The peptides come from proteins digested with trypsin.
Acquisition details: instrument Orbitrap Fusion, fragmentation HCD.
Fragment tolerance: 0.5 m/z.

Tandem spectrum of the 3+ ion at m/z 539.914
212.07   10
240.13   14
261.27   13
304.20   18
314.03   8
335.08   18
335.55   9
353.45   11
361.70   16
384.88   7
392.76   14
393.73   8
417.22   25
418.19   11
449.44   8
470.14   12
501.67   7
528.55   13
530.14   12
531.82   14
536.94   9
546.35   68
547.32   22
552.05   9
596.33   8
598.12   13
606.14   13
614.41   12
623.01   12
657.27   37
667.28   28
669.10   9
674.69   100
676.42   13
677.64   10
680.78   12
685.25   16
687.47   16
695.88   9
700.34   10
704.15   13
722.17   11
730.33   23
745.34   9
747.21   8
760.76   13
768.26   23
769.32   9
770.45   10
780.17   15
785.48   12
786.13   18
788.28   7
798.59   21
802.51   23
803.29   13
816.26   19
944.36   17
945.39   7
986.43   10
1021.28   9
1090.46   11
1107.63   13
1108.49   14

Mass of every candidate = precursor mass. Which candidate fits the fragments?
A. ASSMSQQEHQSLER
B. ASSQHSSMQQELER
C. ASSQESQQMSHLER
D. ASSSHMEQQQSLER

B; ASSQHSSMQQELER. Matches among the b and y ions: 8 for A, 14 for B, 5 for C and 7 for D.

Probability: 0.99
Fragment assignments: 304.20 y_2, 417.22 y_3, 501.67 y_8-H2O^2+, 536.94 b_10^2+, 546.35 y_4, 547.32 y_4 isotope, 598.12 b_6, 623.01 y_10^2+, 674.69 y_5, 685.25 b_7, 730.33 y_12^2+, 788.28 a_8, 802.51 y_6, 816.26 b_8, 944.36 b_9, 945.39 b_9 isotope, 1107.63 y_9